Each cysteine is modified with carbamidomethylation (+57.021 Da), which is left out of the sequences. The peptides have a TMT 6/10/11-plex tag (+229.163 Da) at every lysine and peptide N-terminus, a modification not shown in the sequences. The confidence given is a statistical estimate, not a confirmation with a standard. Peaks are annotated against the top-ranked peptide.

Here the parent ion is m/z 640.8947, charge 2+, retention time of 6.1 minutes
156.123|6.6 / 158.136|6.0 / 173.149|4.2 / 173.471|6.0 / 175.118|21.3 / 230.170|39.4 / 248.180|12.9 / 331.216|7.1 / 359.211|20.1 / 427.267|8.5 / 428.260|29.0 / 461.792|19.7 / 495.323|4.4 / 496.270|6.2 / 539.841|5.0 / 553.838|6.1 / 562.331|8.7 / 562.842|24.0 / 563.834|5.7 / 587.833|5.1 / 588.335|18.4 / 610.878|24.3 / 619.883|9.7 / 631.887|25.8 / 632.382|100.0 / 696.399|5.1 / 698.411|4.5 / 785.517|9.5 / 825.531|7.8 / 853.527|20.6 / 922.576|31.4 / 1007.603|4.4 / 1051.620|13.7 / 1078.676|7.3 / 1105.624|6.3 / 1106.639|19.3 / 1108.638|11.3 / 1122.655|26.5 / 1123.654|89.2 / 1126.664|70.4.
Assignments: precursor-NH3^2 = 632.382 | intact tag = 230.170 | y6 = 922.576 | y4 = 428.260 | precursor-H2O^2 = 631.887 | y1 = 175.118 | b3 = 853.527 | b1 = 359.211 | y6^2 = 461.792 | y5 = 785.517 | a3 = 825.531 | a1 = 331.216 | b2 = 496.270 | b6^2 = 553.838 | int(HK) = 495.323 | b5 = 1007.603
Rank 1: EHKPGVR, probability 98%
Intensity explained: 47%
Bond coverage: 5 of 6
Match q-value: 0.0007
Taxon: Chaetomium thermophilum
Neutral mass: 1279.775 Da
Order not shown by the fragments: P4-G5

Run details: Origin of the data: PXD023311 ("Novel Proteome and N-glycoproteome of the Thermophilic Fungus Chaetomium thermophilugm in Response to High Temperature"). Sample species: Thermochaetoides thermophila. enzyme=trypsin. The peptide ions were fragmented by HCD; the mass spectrometer was Q Exactive Plus.